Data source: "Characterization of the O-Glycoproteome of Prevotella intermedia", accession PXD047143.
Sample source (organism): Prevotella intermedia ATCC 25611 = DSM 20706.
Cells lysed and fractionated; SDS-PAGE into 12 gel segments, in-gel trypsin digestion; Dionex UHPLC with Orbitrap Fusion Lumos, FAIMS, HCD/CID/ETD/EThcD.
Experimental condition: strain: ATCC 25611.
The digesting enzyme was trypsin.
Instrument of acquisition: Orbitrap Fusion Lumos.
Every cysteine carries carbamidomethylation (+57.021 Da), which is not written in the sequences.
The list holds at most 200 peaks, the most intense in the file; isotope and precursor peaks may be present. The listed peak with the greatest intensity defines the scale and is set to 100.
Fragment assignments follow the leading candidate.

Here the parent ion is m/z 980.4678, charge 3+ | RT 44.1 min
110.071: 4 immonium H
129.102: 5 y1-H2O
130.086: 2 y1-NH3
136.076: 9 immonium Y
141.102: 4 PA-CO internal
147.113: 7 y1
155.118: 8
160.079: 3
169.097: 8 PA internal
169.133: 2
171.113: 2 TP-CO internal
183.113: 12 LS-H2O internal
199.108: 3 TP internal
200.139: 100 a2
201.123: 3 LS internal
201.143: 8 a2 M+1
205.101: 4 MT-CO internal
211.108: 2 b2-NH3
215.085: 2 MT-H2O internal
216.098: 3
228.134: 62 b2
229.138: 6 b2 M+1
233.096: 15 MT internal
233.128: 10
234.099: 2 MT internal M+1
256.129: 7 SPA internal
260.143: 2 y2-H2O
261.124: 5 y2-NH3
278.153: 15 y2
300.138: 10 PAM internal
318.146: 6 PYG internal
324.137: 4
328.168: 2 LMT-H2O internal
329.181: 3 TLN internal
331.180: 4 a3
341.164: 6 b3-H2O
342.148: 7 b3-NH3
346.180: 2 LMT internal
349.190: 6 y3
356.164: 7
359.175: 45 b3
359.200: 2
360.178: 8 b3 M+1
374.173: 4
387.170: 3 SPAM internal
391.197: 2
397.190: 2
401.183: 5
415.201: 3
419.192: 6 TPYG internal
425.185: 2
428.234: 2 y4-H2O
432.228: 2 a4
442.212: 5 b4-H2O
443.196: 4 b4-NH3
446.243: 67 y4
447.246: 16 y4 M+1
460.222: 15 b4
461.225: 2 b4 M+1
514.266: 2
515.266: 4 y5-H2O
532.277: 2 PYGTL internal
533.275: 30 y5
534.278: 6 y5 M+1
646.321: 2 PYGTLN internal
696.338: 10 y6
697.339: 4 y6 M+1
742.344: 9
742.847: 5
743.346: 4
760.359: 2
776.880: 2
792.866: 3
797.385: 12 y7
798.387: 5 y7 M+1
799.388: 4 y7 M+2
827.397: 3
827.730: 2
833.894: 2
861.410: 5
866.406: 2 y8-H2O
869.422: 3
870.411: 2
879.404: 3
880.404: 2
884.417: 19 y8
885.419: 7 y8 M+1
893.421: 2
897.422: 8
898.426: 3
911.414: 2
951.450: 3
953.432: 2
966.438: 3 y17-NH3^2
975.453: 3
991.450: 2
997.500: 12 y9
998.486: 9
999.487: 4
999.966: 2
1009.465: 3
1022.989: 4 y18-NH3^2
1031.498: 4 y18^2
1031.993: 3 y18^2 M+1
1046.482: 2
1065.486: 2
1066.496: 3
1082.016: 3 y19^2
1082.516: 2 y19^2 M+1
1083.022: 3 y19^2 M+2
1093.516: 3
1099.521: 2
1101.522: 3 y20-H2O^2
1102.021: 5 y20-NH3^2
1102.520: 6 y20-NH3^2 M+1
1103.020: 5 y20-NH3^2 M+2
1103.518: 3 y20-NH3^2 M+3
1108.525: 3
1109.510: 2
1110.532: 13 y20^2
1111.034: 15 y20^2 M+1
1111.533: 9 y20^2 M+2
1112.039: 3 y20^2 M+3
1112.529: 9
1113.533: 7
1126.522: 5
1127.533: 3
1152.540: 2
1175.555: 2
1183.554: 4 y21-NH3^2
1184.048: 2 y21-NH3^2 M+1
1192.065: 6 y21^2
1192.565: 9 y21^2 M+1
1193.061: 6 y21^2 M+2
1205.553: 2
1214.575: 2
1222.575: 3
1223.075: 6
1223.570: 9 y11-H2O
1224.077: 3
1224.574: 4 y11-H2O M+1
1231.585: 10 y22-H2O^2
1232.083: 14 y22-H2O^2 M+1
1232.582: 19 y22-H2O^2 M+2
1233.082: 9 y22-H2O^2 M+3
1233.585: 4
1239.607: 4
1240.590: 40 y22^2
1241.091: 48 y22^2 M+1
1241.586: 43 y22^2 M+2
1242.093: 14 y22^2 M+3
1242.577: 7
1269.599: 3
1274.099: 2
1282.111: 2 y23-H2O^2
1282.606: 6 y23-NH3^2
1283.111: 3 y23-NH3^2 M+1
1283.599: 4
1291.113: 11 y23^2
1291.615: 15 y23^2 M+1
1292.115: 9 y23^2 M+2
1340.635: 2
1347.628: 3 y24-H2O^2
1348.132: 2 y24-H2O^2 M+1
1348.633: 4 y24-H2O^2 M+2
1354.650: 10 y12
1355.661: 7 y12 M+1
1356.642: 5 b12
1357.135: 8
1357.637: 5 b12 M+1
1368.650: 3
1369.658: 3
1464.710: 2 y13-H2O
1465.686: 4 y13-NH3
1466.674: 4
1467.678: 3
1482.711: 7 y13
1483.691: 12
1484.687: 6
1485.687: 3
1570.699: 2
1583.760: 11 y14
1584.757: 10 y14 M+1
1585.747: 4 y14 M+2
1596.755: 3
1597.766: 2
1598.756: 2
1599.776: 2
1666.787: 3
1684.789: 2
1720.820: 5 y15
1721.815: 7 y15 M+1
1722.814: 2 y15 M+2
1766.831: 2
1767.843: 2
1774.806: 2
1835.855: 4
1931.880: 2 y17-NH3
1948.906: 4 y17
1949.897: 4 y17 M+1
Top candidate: NLMTPYGTLNNHTQLEDLSTYSPAMK (near certain, 99%)
Molecular formula: C127H199N33O43S2; Precursor error: -0.9 ppm; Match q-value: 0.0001; Observed mass: 2938.382 Da; Order not shown by the fragments: N1-L2, L15-D17